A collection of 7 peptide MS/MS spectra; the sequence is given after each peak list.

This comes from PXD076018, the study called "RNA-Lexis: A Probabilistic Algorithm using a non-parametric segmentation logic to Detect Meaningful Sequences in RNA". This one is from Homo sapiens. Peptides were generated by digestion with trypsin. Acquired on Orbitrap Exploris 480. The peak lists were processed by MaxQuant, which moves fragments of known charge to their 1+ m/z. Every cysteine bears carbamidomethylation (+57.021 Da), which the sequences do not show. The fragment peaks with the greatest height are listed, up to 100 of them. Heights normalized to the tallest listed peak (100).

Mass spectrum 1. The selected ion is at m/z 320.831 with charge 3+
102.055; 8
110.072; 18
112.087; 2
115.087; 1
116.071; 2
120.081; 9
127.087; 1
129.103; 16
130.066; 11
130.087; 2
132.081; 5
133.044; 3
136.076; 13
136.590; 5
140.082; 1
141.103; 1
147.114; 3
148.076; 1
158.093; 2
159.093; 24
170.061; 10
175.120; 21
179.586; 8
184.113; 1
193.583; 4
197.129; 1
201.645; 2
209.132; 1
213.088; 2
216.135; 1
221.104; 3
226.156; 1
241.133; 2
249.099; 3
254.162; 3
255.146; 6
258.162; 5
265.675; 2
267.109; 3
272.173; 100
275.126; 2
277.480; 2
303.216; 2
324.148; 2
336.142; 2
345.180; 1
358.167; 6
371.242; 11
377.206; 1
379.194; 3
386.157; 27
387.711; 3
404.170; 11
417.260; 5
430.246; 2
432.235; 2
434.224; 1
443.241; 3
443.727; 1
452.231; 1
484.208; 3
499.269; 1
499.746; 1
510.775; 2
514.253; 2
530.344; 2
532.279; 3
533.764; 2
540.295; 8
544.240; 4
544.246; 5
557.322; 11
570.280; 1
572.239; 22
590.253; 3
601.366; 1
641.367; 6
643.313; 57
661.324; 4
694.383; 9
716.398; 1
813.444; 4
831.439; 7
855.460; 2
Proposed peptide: EHHWVPR 0.99
Explained intensity: 56%
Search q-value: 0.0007
Neutral mass: 959.471 Da
Residues whose order the peaks leave open: none
Peak assignments: 175.120: y(1); 272.173: y(2); 136.590: y(2) 2+; 371.242: y(3); 557.322: y(4); 694.383: y(5); 831.439: y(6); 267.109: b(2); 404.170: b(3); 590.253: b(4); 158.093: y(1)-NH3; 254.162: y(2)-H2O; 255.146: y(2)-NH3; 540.295: y(4)-NH3; 249.099: b(2)-H2O; 386.157: b(3)-H2O; 193.583: b(3)-H2O 2+; 572.239: b(4)-H2O; 102.055: a(1); 197.129: internal-VP; 275.126: internal-HH; 324.148: internal-HW; 110.072: Imm-H; 112.087: Imm-R-NH3; 159.093: Imm-W

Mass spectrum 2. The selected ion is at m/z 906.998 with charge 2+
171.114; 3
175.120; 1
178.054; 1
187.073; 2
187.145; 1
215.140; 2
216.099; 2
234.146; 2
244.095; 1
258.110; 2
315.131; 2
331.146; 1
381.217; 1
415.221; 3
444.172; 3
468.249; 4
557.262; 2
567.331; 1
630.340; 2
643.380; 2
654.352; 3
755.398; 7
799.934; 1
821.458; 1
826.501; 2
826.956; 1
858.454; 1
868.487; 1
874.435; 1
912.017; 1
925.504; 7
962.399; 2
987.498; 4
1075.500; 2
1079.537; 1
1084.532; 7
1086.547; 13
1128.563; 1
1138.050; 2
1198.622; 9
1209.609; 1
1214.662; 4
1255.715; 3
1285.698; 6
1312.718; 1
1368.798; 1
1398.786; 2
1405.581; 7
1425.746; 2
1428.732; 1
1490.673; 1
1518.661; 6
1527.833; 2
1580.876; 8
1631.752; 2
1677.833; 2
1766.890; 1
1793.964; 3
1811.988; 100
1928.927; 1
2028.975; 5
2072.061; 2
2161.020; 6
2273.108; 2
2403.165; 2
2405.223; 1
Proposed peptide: TLAEIAKVELDNMPLR 0.99
Explained intensity: 14%
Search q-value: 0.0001
Neutral mass: 1811.981 Da
Residues whose order the peaks leave open: T1-L2, K7-V8, L10-D11, N12-M13, P14-L15
Peak assignments: 175.120: y(1); 630.340: y(5); 858.454: y(7); 987.498: y(8); 1214.662: y(10); 1285.698: y(11); 1398.786: y(12); 1527.833: y(13); 799.934: y(14) 2+; 215.140: b(2); 415.221: b(4); 826.501: b(8); 1428.732: b(13); 1580.876: y(14)-H2O; 187.145: a(2)

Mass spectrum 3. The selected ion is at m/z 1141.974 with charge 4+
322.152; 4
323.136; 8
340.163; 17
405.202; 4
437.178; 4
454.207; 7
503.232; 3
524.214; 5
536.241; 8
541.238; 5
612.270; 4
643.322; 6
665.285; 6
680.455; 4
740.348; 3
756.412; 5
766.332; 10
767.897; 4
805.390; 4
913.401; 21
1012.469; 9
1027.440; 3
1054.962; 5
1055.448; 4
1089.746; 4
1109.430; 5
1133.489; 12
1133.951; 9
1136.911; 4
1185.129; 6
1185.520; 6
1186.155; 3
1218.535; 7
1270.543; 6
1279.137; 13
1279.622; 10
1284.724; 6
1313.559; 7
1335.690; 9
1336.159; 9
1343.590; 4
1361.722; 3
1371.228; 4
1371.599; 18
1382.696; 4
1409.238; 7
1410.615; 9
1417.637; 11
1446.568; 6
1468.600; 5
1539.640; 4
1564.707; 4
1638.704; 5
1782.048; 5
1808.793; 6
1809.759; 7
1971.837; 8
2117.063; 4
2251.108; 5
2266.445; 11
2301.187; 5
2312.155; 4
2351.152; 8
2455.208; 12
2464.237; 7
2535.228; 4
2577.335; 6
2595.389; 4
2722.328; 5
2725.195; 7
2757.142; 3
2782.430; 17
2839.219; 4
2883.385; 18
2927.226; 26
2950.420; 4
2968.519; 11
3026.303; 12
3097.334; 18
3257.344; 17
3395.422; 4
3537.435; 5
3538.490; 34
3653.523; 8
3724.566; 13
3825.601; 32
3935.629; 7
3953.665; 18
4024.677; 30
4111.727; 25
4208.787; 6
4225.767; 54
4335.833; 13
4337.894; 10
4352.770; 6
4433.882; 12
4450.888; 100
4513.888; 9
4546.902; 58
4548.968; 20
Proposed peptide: NPQNSAQTADGSHCAVSDVEMQEHYDEFFEEVFTEMEEK 0.99
Explained intensity: 60%
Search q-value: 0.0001
Neutral mass: 4563.867 Da
Residues whose order the peaks leave open: P2-Q3, G11-H13, S17-D18, E20-E23, D26-E27, E37-K39
Peak assignments: 405.202: y(3); 536.241: y(4); 665.285: y(5); 766.332: y(6); 913.401: y(7); 1012.469: y(8); 1270.543: y(10); 1417.637: y(11); 1564.707: y(12); 1808.793: y(14); 1971.837: y(15); 1054.962: y(16) 2+; 1313.559: y(20) 2+; 2725.195: y(21); 2927.226: y(23); 3026.303: y(24); 3097.334: y(25); 3257.344: y(26); 3538.490: y(29); 3653.523: y(30); 3724.566: y(31); 3825.601: y(32); 3953.665: y(33); 4024.677: y(34); 4111.727: y(35); 1371.228: y(35) 3+; 4225.767: y(36); 1409.238: y(36) 3+; 4450.888: y(38); 340.163: b(3); 454.207: b(4); 541.238: b(5); 612.270: b(6); 740.348: b(7); 1027.440: b(10); 1468.600: b(14); 1539.640: b(15); 1638.704: b(16); 2757.142: b(25); 1185.129: b(31) 3+; 3935.629: y(33)-H2O; 4208.787: y(36)-NH3; 4335.833: y(37)-H2O; 4433.882: y(38)-NH3; 322.152: b(3)-H2O; 323.136: b(3)-NH3; 437.178: b(4)-NH3; 524.214: b(5)-NH3

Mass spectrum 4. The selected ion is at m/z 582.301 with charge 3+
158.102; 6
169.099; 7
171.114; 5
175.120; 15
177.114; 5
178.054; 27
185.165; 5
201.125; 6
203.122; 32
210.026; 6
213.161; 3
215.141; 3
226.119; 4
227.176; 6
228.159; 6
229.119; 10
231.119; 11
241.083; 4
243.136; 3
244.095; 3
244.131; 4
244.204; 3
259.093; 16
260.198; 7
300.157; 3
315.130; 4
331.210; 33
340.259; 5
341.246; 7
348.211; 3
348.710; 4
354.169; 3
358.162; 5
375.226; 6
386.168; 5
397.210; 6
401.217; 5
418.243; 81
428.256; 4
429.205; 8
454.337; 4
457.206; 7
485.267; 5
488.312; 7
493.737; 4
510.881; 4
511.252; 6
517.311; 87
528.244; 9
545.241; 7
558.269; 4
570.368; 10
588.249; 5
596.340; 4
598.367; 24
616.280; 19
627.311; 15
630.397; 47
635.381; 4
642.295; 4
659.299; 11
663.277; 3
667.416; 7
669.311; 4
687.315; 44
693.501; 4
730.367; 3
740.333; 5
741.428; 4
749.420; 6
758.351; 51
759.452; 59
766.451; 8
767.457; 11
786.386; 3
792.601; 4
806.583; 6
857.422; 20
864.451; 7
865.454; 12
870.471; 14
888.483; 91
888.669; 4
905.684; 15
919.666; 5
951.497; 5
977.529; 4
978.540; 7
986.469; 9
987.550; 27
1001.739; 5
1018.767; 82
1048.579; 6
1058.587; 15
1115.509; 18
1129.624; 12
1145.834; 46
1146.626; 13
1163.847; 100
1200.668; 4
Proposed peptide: MVGGEAAAAVEELVSGVR 0.99
Explained intensity: 52%
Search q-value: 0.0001
Neutral mass: 1743.881 Da
Residues whose order the peaks leave open: M1-V2, G3-A6, G16-V17
Peak assignments: 175.120: y(1); 331.210: y(3); 418.243: y(4); 517.311: y(5); 630.397: y(6); 888.483: y(8); 987.550: y(9); 1058.587: y(10); 1129.624: y(11); 1200.668: y(12); 231.119: b(2); 545.241: b(6); 616.280: b(7); 687.315: b(8); 758.351: b(9); 857.422: b(10); 986.469: b(11); 1115.509: b(12); 401.217: y(4)-NH3; 741.428: y(7)-H2O; 870.471: y(8)-H2O; 669.311: b(8)-H2O; 203.122: a(2); 171.114: internal-AV; 185.165: internal-LV-CO; 201.125: internal-VE-CO; 213.161: internal-LV; 215.141: internal-EL-CO; 226.119: internal-VSG-H2O; 229.119: internal-VE; 241.083: internal-EE-H2O; 243.136: internal-EL; 244.095: internal-GGE; 244.131: internal-VSG; 259.093: internal-EE; 300.157: internal-AVE; 315.130: internal-GGEA; 358.162: internal-VEE

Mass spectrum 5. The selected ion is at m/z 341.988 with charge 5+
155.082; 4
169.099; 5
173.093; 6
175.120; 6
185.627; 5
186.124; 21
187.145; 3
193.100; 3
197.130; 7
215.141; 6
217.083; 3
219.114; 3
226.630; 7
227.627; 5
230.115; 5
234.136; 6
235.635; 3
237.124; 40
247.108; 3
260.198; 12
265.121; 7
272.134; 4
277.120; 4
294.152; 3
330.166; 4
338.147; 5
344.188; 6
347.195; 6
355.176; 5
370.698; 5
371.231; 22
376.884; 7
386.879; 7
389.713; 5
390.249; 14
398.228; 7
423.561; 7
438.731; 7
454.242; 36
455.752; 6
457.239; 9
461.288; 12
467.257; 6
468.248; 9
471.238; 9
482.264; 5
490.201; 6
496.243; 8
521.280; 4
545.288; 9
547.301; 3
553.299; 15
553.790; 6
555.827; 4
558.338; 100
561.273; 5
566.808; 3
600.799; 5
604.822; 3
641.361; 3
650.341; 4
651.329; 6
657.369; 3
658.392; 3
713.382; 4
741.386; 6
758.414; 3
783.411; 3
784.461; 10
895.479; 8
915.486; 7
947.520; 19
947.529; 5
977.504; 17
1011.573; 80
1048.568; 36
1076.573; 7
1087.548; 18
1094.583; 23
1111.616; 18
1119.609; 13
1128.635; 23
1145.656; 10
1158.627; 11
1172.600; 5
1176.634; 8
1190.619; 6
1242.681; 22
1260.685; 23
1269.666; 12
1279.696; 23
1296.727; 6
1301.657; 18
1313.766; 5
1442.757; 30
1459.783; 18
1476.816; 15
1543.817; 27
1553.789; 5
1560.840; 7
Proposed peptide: GATYGKPVHHGVNQLK 0.90
Explained intensity: 18%
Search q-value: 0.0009
Neutral mass: 1704.904 Da
Residues whose order the peaks leave open: G1-T3, Y4-K6, P7-H9, G11-Q14, L15-K16
Peak assignments: 260.198: y(2); 658.392: y(6); 398.228: y(7) 2+; 1128.635: y(10); 376.884: y(10) 3+; 1476.816: y(13); 230.115: b(3); 371.231: y(3)-NH3; 641.361: y(6)-NH3; 389.713: y(7)-NH3 2+; 915.486: y(8)-NH3; 1111.616: y(10)-NH3; 1296.727: y(12)-NH3; 1459.783: y(13)-NH3; 1560.840: y(14)-NH3; 561.273: b(6)-NH3; 1087.548: b(11)-H2O; 1301.657: b(13)-NH3; 651.329: b(13)-NH3 2+

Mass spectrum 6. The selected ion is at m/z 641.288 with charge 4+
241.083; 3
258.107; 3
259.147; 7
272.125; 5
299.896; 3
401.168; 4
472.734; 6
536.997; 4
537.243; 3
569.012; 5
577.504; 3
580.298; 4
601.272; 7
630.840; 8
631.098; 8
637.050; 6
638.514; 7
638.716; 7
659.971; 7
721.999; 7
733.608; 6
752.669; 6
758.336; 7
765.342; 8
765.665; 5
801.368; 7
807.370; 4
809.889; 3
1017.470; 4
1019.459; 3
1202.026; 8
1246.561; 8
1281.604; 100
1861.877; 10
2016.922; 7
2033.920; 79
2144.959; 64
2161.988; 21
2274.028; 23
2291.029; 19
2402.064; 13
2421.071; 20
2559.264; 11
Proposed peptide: AAEEQGDDQDSEKSKPAGSDGERR 0.90
Explained intensity: 52%
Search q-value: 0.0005
Neutral mass: 2561.123 Da
Residues whose order the peaks leave open: G6-D7, D8-Q9, D10-K13, S14-K15, P16-D20, G21-R24
Peak assignments: 259.147: y(4) 2+; 472.734: y(9) 2+; 580.298: y(11) 2+; 809.889: y(15) 2+; 1861.877: y(17); 2033.920: y(19); 1017.470: y(19) 2+; 2161.988: y(20); 2291.029: y(21); 807.370: y(22) 3+; 272.125: b(3); 401.168: b(4); 2016.922: y(19)-NH3; 2144.959: y(20)-NH3; 2274.028: y(21)-NH3; 2402.064: y(22)-H2O; 1202.026: y(22)-NH3 2+

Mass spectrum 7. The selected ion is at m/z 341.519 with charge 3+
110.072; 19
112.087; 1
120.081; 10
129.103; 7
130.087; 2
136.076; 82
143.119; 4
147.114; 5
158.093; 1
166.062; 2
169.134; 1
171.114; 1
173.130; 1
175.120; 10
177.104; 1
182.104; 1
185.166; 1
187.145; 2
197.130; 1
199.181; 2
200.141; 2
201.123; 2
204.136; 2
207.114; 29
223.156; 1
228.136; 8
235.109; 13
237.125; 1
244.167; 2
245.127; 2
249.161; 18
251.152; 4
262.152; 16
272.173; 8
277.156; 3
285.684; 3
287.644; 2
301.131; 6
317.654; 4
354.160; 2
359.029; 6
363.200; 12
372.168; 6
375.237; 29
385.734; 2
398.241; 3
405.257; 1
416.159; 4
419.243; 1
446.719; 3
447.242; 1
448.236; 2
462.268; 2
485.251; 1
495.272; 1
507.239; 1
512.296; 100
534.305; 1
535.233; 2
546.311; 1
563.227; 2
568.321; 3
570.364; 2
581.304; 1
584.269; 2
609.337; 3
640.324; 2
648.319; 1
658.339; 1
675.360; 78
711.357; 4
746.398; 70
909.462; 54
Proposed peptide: LYAYHLSR 0.99
Explained intensity: 81%
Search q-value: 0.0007
Neutral mass: 1021.535 Da
Residues whose order the peaks leave open: none
Peak assignments: 175.120: y(1); 262.152: y(2); 375.237: y(3); 512.296: y(4); 675.360: y(5); 746.398: y(6); 909.462: y(7); 277.156: b(2); 648.319: b(5); 158.093: y(1)-NH3; 245.127: y(2)-NH3; 495.272: y(4)-NH3; 658.339: y(5)-NH3; 446.719: y(7)-NH3 2+; 249.161: a(2); 173.130: internal-LS-CO; 201.123: internal-LS; 207.114: internal-YA-CO; 223.156: internal-HL-CO; 235.109: internal-YA; 251.152: internal-HL; 301.131: internal-YH; 372.168: internal-AYH; 485.251: internal-AYHL; 535.233: internal-YAYH; 110.072: Imm-H; 112.087: Imm-R-NH3; 136.076: Imm-Y